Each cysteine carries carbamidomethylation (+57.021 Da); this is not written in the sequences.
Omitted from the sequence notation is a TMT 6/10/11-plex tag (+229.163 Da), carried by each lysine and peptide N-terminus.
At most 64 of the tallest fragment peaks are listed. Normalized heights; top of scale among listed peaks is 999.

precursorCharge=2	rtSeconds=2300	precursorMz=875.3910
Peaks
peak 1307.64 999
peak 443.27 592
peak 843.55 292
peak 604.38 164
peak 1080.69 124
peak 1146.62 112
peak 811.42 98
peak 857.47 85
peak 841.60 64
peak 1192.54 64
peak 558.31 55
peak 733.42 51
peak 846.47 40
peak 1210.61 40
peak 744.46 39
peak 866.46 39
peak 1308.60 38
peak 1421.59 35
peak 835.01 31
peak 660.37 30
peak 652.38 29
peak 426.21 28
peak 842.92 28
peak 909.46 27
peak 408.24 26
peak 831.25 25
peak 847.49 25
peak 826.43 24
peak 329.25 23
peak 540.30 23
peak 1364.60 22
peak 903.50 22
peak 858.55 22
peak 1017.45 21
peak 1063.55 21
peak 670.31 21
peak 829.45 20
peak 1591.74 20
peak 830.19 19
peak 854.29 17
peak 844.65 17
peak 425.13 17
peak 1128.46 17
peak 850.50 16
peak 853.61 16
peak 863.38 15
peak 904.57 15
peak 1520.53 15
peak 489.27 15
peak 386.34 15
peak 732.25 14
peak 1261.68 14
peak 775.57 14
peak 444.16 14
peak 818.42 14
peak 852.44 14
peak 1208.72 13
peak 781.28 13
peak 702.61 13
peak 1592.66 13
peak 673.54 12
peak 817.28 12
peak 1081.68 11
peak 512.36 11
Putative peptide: VCDELGCEN[Deamidated]GPGGR
Match probability: 0.99
Mods: deamidation on N9 | Error: +0.8 ppm | Protein match: ATP-dependent RNA helicase DHX29 (DHX29, Q7Z478) | Protein positions: 642-655 | Organism: Homo sapiens | Stretches of unproven order: C2-D3, P11-R14
Identified fragments:
m/z 1307.64: b9+
m/z 443.27: y5+
m/z 604.38: b3+
m/z 1146.62: y11+
m/z 1192.54: b8+
m/z 558.31: y6+
m/z 733.42: b4+
m/z 846.47: b5+
m/z 866.46: precursor-H2O++
m/z 1308.60: b9+ isotope
m/z 1421.59: y13+
m/z 426.21: y5-NH3+
m/z 329.25: b1+
m/z 540.30: y6-H2O+
m/z 1364.60: b10+
m/z 903.50: b6+
m/z 1017.45: y10+
m/z 1063.55: b7+
m/z 670.31: y7-NH3+
m/z 904.57: b6+ isotope
m/z 444.16: y5+ isotope

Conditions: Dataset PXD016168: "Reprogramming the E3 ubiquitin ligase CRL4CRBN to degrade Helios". Taxon: Homo sapiens. Sample details: run type: fraction series; strain: Jurkat; material: cells; health: T-cell acute lymphoblastic leukemia cell line; time: 4 hours; tmt channels: vehicle (DMSO) x3, ALV1 1 µM, ALV2 1 µM; fraction: 14. Enzymatic digestion was performed using trypsin. Measured on Orbitrap Fusion Lumos (CID). Fragment masses are of low resolution, good to about 0.5 m/z.